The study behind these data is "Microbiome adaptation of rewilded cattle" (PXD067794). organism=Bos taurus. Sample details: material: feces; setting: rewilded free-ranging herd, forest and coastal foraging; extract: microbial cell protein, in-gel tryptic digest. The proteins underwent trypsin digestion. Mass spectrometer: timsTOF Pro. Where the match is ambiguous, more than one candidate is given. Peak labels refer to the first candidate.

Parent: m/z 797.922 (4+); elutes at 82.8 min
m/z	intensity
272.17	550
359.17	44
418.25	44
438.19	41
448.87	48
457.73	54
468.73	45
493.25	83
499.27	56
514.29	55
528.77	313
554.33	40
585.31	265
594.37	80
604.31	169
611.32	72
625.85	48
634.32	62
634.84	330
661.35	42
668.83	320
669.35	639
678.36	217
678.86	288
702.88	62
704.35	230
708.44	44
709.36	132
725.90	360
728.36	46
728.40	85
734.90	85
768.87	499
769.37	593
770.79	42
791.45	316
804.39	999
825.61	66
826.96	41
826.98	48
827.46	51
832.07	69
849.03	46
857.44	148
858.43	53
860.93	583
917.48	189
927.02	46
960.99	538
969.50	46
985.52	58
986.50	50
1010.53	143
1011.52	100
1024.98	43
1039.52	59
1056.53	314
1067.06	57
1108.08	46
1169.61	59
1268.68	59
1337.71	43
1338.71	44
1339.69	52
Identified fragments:
* 272.17 = y2
* 709.36 = y7
* 604.31 = y12 2+
* 668.83 = y13 2+
* 704.35 = y14 2+
* 768.87 = y15 2+
* 804.39 = y16 2+
* 860.93 = y17 2+
* 917.48 = y18 2+
* 960.99 = y19 2+
* 1010.53 = y20 2+
* 1067.06 = y21 2+
* 857.44 = b9
* 1056.53 = b12
* 1169.61 = b13
* 1268.68 = b14
* 611.32 = b7-H2O
* 1039.52 = b12-NH3
* 1337.71 = b15-H2O
* 769.37 = y15 2+ iso1
* 1338.71 = b15-H2O iso1
Peptide candidates:
1) AGSLTAQEVGAALVSLLAEAEAEAARPGAPDPR: probable, 90%
PTMs: none; Theoretical neutral mass: 3187.6473 Da; Explained intensity: 56%; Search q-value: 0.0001; Source protein: Epiplakin 1 (EPPK1, A0A3Q1LMV9); Protein's organism: Bos taurus; Residues the ladder does not order: A1-V9, G10-A12, A22-R26, P27-D31, P32-R33